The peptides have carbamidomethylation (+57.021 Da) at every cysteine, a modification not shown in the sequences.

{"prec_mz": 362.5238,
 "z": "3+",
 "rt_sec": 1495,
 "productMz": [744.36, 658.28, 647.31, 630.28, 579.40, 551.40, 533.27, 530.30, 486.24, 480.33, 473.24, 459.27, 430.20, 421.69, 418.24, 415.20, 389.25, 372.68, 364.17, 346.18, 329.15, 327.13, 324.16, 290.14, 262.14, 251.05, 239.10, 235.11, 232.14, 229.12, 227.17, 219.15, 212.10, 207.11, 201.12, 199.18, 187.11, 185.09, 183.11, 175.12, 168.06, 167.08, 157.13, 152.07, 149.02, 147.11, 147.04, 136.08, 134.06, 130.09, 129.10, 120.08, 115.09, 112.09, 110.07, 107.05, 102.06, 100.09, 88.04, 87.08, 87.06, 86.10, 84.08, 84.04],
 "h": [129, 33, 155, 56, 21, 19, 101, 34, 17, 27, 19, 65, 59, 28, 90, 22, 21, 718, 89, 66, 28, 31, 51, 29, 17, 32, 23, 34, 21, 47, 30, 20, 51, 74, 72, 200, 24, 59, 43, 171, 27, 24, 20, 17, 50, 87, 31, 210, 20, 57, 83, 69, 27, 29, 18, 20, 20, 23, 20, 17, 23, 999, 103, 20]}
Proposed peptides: {"LLDPNDKDR": 0.99}
Formula: C45H76N14O17 | Calculated mass: 1084.5513 Da | Precursor mass error: -1.6 ppm | Explained intensity: 68% | From protein: Dihydroxyacetone kinase 1 (DAK1, P54838) | Position in protein: 246-254 | Residues the ladder does not order: none
Interpreted peaks:
84.08	immonium K-NH3
86.10	immonium L/I
87.06	immonium N
88.04	immonium D
112.09	immonium R-NH3
175.12	y1
199.18	a2
201.12	internal-LD-CO
212.10	internal-PN
227.17	b2
229.12	internal-LD
290.14	y2
324.16	y5++
327.13	internal-DPN
364.17	y6-NH3++
372.68	y6++
418.24	y3
421.69	y7-NH3++
430.20	y7++
533.27	y4
630.28	y5-NH3
647.31	y5
744.36	y6

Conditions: In terms of species, the sample is from Saccharomyces cerevisiae. Sample details: strain: S288c (ATCC 204508); material: tryptic digest of whole cells with spiked-in protein digests; spike-in mixture: sample 1. Enzymatic digestion was performed using trypsin. The mass spectrometer used was Q Exactive, with HCD as the fragmentation method.